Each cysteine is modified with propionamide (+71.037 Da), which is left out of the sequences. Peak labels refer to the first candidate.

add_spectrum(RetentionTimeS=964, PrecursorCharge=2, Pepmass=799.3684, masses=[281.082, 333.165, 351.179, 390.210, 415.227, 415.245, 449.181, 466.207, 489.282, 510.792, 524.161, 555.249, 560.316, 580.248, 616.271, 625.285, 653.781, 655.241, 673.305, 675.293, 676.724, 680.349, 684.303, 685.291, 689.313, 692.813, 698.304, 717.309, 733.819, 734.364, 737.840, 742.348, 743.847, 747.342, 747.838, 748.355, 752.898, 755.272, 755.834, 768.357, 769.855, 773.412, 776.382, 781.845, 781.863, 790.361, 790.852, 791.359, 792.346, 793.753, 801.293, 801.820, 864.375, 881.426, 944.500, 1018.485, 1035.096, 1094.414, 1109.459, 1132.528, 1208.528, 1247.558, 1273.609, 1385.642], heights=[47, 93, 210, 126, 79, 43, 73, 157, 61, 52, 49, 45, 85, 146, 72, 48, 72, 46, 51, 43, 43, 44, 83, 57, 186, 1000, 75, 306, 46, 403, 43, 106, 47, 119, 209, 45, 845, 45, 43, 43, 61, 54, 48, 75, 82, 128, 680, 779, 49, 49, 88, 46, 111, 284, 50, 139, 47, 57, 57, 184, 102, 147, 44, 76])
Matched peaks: 390.210 -> y3 | 489.282 -> y4 | 560.316 -> y5 | 734.364 -> y6 | 881.426 -> y7 | 1018.485 -> y8 | 1132.528 -> y9 | 1247.558 -> y10 | 692.813 -> y11²⁺ | 742.348 -> y12²⁺ | 351.179 -> b3 | 466.207 -> b4 | 580.248 -> b5 | 717.309 -> b6 | 864.375 -> b7 | 1109.459 -> b9 | 1208.528 -> b10 | 684.303 -> y11-NH3²⁺ | 333.165 -> b3-H2O | 449.181 -> b4-NH3 | 689.313 -> a6 | 790.361 -> prec-H2O²⁺ | 790.852 -> prec-NH3²⁺ | 791.359 -> prec-NH3²⁺ isotope
Top candidate: NVHDNHFCAVNTR (prob. 99%)
Mods: only the fixed ones | Formula: C66H100N24O21S | Mass error: +0.4 ppm | Explained intensity: 64% | Organism: Homo sapiens

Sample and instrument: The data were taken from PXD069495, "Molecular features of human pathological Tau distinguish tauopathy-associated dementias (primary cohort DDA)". Sample species: Homo sapiens. Conditions of this sample: material: cerebral cortex; clinical group: Alzheimer disease; extract: sarkosyl-insoluble fraction. The digesting enzyme was trypsin. The instrument used was timsTOF Pro.